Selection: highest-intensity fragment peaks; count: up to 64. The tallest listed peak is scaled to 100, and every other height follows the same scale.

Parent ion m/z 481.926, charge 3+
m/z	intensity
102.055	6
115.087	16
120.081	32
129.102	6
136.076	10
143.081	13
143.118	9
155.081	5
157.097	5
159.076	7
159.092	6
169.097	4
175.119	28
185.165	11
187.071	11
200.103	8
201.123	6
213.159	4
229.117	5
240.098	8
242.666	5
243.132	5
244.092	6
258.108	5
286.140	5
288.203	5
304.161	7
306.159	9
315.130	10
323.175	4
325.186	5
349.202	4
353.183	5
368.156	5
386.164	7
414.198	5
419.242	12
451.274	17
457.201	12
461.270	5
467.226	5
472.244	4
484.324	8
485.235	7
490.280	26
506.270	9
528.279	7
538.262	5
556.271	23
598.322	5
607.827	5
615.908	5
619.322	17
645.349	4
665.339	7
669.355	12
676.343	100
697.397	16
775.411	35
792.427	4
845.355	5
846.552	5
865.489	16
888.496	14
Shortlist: {"AAGADAVLVGEALMR": "99%"}
Modified residues: none | Formula: C61H106N18O20S | Calculated monoisotopic mass: 1442.7551 Da | Matched intensity: 63% | Bonds covered: 12 of 14 | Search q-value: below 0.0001 | Precursor neutral mass: 1442.756 Da
Annotated peaks: imm E at 102.055 | a2 at 115.087 | internal-VG-CO at 129.102 | b2 at 143.081 | internal-VG at 157.097 | internal-AD-CO at 159.076 | y1 at 175.119 | internal-VL-CO at 185.165 | internal-AD at 187.071 | b3 at 200.103 | internal-VL at 213.159 | internal-GAD at 244.092 | internal-ADA at 258.108 | internal-DAV at 286.140 | y2 at 306.159 | internal-AGAD at 315.130 | b5-H2O at 368.156 | b5 at 386.164 | y3 at 419.242 | b6 at 457.201 | y4 at 490.280 | a7 at 528.279 | b7-H2O at 538.262 | b7 at 556.271 | y5 at 619.322 | b8 at 669.355 | y6 at 676.343 | y7 at 775.411 | y8 at 888.496

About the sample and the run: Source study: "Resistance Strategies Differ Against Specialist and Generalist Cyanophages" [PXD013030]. Recorded for this sample: organism: Synechococcus; treatment: uninfected. The sample was digested using trypsin. MS/MS on Q Exactive, fragmentation by HCD.